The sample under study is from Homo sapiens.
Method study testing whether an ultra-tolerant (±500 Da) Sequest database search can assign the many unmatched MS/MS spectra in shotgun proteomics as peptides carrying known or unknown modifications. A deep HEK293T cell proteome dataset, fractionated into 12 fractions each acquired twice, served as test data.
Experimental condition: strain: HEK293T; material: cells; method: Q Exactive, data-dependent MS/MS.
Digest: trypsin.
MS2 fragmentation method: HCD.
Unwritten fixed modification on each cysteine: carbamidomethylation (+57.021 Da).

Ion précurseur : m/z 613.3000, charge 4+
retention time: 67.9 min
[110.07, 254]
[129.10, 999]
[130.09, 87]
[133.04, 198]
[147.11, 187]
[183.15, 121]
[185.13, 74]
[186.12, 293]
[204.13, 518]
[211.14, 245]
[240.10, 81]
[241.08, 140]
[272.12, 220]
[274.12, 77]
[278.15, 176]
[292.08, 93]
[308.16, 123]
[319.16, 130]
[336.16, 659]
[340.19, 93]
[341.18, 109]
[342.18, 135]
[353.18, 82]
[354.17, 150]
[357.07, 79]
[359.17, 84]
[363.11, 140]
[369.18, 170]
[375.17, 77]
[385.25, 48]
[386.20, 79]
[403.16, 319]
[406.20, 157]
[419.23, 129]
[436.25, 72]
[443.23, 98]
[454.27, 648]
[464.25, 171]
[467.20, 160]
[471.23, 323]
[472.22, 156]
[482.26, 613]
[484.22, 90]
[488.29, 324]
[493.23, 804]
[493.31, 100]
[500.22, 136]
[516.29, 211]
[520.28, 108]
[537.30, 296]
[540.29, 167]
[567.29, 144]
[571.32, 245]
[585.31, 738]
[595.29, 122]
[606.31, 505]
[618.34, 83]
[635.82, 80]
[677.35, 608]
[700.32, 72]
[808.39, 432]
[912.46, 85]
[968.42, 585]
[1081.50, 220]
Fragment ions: y1 at 147.11, y2 at 204.13, y3 at 319.16, y4 at 406.20, y5 at 493.23, y6 at 606.31, y7 at 677.35, y8 at 808.39, y9 at 968.42, y10 at 1081.50, b2 at 186.12, b4 at 386.20, b5 at 443.23, b6 at 571.32, b12^2 at 567.29, b13^2 at 635.82, y1-18 at 129.10, y1-17 at 130.09, b4-17 at 369.18, int(CMA) at 363.11, H immonium at 110.07, C(cam) immonium at 133.04
Candidate sequences:
1. KGAEGKPPGHSSHVLCMAISSDGK - 0.90
Elemental formula: C102H168N32O34S2 | Calculated mass: 2449.1842 Da | Intensity explained: 46% | Bonds covered: 16 of 23 | Protein match: U3 small nucleolar RNA-interacting protein 2 (RRP9, O43818) | Precursor neutral mass: 2449.171 Da | Order not shown by the fragments: K1-G2, A3-E4, P7-S12